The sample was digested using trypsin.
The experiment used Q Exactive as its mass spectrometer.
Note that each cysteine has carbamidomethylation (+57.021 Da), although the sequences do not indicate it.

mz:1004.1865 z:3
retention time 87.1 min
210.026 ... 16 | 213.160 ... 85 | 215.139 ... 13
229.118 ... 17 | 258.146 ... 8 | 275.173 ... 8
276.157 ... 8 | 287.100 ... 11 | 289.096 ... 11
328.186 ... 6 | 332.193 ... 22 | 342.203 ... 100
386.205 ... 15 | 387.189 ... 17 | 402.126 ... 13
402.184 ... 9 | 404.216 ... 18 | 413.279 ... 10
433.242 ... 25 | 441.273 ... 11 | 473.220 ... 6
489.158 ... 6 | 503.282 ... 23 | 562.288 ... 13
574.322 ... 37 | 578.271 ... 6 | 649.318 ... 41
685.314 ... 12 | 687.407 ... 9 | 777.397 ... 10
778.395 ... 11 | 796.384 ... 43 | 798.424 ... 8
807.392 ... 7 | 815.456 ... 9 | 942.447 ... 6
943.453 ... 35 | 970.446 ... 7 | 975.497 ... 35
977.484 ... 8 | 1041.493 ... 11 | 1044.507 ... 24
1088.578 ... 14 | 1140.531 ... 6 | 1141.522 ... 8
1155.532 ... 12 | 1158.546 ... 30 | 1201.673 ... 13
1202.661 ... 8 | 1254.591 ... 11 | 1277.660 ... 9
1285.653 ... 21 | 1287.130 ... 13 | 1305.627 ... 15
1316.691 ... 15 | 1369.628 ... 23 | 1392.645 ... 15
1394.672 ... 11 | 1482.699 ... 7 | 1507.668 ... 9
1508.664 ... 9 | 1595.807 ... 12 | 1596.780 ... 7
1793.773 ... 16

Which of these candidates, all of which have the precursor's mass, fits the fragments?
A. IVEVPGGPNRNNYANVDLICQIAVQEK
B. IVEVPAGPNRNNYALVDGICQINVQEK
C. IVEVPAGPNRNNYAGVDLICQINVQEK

Answer: A
Matches (b and y ions) = 15 for A, 8 for B and 8 for C.

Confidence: almost certain
Peaks accounted for:
* 213.16 = b2
* 229.12 = internal VE
* 258.15 = y2-H2O
* 276.16 = y2
* 289.10 = internal CQ
* 328.19 = internal VEV
* 342.20 = b3
* 386.21 = y3-H2O
* 387.19 = y3-NH3
* 402.18 = internal ICQ
* 404.22 = y3
* 413.28 = a4
* 441.27 = b4
* 473.22 = internal CQIA
* 503.28 = y4
* 574.32 = y5
* 687.41 = y6
* 815.46 = y7
* 975.50 = y8
* 1088.58 = y9
* 1201.67 = y10
* 1285.65 = y23 2+
* 1316.69 = y11
* 1595.81 = b15